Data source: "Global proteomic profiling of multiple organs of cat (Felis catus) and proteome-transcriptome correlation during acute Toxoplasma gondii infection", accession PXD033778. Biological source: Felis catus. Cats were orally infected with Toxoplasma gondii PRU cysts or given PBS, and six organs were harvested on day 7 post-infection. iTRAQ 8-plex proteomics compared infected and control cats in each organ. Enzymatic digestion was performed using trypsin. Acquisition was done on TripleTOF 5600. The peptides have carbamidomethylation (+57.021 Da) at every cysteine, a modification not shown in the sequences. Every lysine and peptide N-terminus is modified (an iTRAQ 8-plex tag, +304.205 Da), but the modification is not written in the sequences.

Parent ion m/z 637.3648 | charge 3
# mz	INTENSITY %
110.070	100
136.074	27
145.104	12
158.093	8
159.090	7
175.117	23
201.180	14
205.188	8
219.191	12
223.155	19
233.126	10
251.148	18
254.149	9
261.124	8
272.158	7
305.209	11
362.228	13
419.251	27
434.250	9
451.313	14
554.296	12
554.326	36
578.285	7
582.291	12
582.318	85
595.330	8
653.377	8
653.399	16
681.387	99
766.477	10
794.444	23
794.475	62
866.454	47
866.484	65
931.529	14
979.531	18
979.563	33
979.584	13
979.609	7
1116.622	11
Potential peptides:
- GGYVLHIGTIYGSLR (99%)
Chemical formula: C81[13C]7H140N23[15N]O23 | Monoisotopic mass: 1909.0728 Da | Intensity explained: 72% | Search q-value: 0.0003 | Species: Felis catus | Order not fixed by the main ion series: G8-I10, Y11-L14
Interpreted peaks:
175.117,y(1)
595.330,y(5)
866.484,y(8)
979.563,y(9)
1116.622,y(10)
362.228,b(1)
419.251,b(2)
582.318,b(3)
681.387,b(4)
794.475,b(5)
931.529,b(6)
158.093,y(1)-NH3
578.285,y(5)-NH3
554.326,a(3)
766.477,a(5)
223.155,int. LH-CO
251.148,int. LH
254.149,int. IGT-H2O
272.158,int. IGT
110.070,H immonium
136.074,Y immonium